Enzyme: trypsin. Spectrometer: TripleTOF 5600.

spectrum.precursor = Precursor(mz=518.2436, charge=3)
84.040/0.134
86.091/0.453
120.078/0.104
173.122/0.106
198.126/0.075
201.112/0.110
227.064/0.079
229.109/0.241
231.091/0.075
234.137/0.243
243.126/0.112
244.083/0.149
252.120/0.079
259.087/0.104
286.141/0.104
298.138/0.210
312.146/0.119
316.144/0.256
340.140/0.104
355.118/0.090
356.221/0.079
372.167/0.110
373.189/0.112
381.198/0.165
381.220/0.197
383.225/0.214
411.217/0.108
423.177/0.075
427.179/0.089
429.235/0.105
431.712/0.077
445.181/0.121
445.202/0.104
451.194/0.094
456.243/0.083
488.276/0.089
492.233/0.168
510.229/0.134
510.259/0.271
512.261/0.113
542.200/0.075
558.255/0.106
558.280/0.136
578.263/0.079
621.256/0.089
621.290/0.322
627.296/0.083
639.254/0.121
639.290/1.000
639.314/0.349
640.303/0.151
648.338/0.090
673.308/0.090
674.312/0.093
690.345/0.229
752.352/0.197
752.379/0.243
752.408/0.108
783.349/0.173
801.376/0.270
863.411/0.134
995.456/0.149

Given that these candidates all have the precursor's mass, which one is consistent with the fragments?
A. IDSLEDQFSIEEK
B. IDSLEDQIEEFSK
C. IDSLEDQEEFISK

B, IDSLEDQIEEFSK. For the b and y ions, the match counts are 7 for A, 10 for B and 7 for C.

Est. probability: 0.99
Assignments: Imm-F 120.078 | b3-H2O 298.138 | b3 316.144 | y3 381.220 | b4-H2O 411.217 | b4 429.235 | y7-H2O^2 431.712 | y4 510.259 | b5 558.280 | y5-H2O 621.290 | y5 639.290 | b6 673.308 | y6 752.379 | b7-H2O 783.349 | b7 801.376 | y7-NH3 863.411 | y8 995.456